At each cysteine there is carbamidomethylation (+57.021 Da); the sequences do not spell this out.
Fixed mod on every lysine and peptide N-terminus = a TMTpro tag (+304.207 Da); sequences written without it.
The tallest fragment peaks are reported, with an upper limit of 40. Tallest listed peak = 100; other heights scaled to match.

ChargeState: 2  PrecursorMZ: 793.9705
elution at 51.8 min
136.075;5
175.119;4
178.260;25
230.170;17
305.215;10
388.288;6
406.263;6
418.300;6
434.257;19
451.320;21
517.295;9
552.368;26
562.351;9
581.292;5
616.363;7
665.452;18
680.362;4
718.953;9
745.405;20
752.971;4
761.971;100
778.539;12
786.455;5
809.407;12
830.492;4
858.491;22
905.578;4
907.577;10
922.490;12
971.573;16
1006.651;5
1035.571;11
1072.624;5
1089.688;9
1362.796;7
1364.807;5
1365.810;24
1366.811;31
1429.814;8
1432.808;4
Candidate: EM[Oxidation]VEIITK
Match probability: 99%
Elemental formula: C58[13C]14H125N11[15N]4O21S
Calculated monoisotopic mass: 1585.9246 Da
Intensity explained: 67%
Backbone bonds with an ion: 7 of 7
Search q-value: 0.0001
Taxon: Mus musculus
Ions assigned:
ion	m/z
precursor-CH4SO++	761.971
y2	552.368
b5-CH4SO	858.491
y1	451.320
b4-CH4SO	745.405
b1	434.257
y3	665.452
b6-CH4SO	971.573
b5	922.490
y4	778.539
b4	809.407
b6	1035.571
cleaved tag	305.215
y5	907.577
b2-CH4SO	517.295
y7-CH4SO	1089.688
b3-CH4SO	616.363
a1	406.263
b7-CH4SO	1072.624
b2	581.292
y6	1006.651
b3	680.362

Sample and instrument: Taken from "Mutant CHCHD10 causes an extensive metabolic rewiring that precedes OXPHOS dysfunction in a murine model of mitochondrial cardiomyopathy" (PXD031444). The material is from Mus musculus. The sample: material: heart. Protease: trypsin. Mass spectrometer: Orbitrap Fusion Lumos. Fragmentation method: HCD.